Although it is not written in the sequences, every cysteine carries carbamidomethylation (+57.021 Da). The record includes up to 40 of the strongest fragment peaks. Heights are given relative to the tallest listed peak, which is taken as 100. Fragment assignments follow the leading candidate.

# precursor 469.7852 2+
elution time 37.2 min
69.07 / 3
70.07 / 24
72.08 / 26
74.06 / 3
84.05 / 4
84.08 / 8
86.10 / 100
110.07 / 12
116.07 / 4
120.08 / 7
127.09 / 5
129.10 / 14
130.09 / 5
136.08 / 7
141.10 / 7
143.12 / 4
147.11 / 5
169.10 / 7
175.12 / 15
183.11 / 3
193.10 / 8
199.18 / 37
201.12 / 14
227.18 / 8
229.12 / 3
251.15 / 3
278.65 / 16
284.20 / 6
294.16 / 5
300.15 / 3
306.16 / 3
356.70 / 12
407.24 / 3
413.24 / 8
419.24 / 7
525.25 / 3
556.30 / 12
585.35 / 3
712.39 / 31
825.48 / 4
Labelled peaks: y1 at 175.12 | y2 at 306.16 | y3 at 419.24 | y4 at 556.30 | y4^2 at 278.65 | y6 at 712.39 | y6^2 at 356.70 | y7 at 825.48 | y7^2 at 413.24 | b2 at 227.18 | b3 at 284.20 | a2 at 199.18 | internal HL at 251.15 | internal GVH at 294.16 | internal IGVH at 407.24 | immonium V at 72.08 | immonium L/I at 86.10 | immonium H at 110.07
Suggested sequence: IIGVHLMR, 99%
Calculated mass: 937.5531 Da | Intensity explained: 68% | Bond coverage: 7 of 7 | Precursor neutral mass: 937.556 Da | Order not shown by the fragments: none

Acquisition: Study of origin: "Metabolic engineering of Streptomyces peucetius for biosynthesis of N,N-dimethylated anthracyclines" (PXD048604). The biological source of the sample is Streptomyces peucetius subsp. caesius. The protease here was trypsin. Instrument and fragmentation method: Q Exactive HF, HCD.